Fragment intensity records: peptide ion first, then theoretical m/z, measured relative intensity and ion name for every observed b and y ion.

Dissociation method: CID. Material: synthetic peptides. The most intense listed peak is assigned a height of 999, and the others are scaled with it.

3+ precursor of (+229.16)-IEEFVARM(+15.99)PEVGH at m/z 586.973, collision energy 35
213.098 (57) (y2+)
312.167 (57) (y3+)
537.811 (57) (b7++)
538.262 (57) (y5+)
579.790 (29) (y10++)
601.339 (57) (b3+)
611.329 (86) (b8++)
724.376 (342) (b10++)
748.408 (57) (b4+)
773.910 (314) (b11++)
802.421 (999) (b12++)

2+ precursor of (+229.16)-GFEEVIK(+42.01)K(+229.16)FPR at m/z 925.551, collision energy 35
272.172 (40) (y2+)
287.192 (80) (b1+)
419.240 (120) (y3+)
434.260 (200) (b2+)
473.805 (20) (y5++)
530.347 (40) (y6++)
537.805 (10) (b7++)
563.303 (509) (b3+)
579.882 (150) (y7++)
644.403 (140) (y8++)
692.345 (829) (b4+)
708.924 (30) (y9++)
716.434 (689) (b8++)
776.498 (599) (y4+)
782.458 (160) (y10++)
789.968 (999) (b9++)
791.414 (769) (b5+)
838.495 (300) (b10++)
904.498 (559) (b6+)
946.604 (450) (y5+)
1059.688 (519) (y6+)
1074.603 (280) (b7+)
1158.756 (519) (y7+)
1287.799 (410) (y8+)
1416.841 (180) (y9+)
1431.861 (220) (b8+)
1563.910 (80) (y10+)
1578.930 (160) (b9+)
1675.982 (160) (b10+)

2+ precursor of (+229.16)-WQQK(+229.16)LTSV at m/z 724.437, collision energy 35
416.250 (100) (b1+)
515.316 (450) (b4++)
516.816 (20) (y7++)
544.308 (240) (b2+)
571.858 (709) (b5++)
622.382 (999) (b6++)
665.898 (629) (b7++)
672.367 (120) (b3+)
776.508 (130) (y5+)
904.567 (150) (y6+)
1029.625 (30) (b4+)
1032.625 (230) (y7+)
1142.709 (30) (b5+)
1243.756 (20) (b6+)

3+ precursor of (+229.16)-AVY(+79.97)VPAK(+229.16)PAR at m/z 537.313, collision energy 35
175.119 (100) (y1+)
301.207 (80) (b1+)
343.209 (579) (y3+)
350.737 (420) (y4++)
386.256 (40) (y5++)
400.276 (60) (b2+)
434.782 (160) (y6++)
484.316 (40) (y7++)
605.831 (50) (y8++)
634.364 (999) (b7++)
643.305 (70) (b3+)
655.365 (110) (y9++)
682.891 (20) (b8++)
700.467 (30) (y4+)
718.409 (430) (b9++)
742.374 (160) (b4+)
868.557 (70) (y6+)
910.464 (160) (b6+)
967.625 (40) (y7+)